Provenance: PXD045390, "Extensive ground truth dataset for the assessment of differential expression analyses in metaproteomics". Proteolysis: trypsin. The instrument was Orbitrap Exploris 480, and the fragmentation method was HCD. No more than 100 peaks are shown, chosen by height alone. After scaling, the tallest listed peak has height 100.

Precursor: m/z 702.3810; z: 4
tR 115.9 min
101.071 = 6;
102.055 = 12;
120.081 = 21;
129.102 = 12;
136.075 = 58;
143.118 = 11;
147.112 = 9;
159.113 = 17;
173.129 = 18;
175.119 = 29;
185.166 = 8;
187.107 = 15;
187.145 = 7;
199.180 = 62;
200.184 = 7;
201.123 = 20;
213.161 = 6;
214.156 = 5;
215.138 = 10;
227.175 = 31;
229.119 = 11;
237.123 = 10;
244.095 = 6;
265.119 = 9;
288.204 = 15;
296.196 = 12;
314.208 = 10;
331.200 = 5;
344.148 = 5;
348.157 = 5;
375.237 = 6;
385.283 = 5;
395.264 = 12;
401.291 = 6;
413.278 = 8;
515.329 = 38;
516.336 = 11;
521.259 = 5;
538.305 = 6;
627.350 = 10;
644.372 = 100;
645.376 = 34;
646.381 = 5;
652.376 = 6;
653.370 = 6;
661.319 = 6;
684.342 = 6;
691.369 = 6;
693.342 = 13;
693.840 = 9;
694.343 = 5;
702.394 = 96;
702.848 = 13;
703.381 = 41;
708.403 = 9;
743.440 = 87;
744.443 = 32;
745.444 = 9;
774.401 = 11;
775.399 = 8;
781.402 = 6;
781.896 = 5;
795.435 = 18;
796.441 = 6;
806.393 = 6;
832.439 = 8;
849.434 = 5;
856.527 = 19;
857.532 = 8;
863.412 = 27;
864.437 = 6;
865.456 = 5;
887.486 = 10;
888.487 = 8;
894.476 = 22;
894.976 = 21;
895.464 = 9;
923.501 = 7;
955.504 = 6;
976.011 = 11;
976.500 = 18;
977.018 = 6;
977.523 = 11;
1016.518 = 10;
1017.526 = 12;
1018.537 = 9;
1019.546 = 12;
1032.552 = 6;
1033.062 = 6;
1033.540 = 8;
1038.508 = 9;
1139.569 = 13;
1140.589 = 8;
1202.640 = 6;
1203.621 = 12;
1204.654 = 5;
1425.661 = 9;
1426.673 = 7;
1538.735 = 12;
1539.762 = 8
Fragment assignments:
102.055	imm. E
136.075	imm. Y
159.113	int SV-CO
173.129	int LS-CO
175.119	y1+
185.166	int VI-CO
187.107	int SV
199.180	a2+
200.184	a2+ 13C
201.123	int LS
213.161	int VI
227.175	b2+
229.119	int ID
244.095	int EN
288.204	y2+
296.196	b3-H2O+
314.208	b3+
385.283	a4+
395.264	b4-H2O+
401.291	y3+
413.278	b4+
515.329	y4+
516.336	y4+ 13C
627.350	y5-NH3+
644.372	y5+
645.376	y5+ 13C
646.381	y5+ 13C2
743.440	y6+
744.443	y6+ 13C
745.444	y6+ 13C2
856.527	y7+
857.532	y7+ 13C
894.476	b16++
894.976	b16++ 13C
976.011	b17++
1032.552	b18++
1033.062	b18++ 13C
1203.621	b21++
Assignment: LLSVIDEKPVKYETGDYLVENLLR [very likely, 90%]
Modified residues: none | Elemental formula: C128H208N30O40 | Calculated mass: 2805.5164 Da | Precursor error: -7.7 ppm | Matched intensity: 55% | Backbone bonds with an ion: 11 of 23 | Neutral mass: 2805.495 Da
Looks chimeric with: AVDEVLQGDFGLGDGLADTSK, charge 3, m/z 703.01; its peaks: y1+ 147.112, y5+ 521.259, y8+ 806.393, y9+ 863.412, y10+ 976.500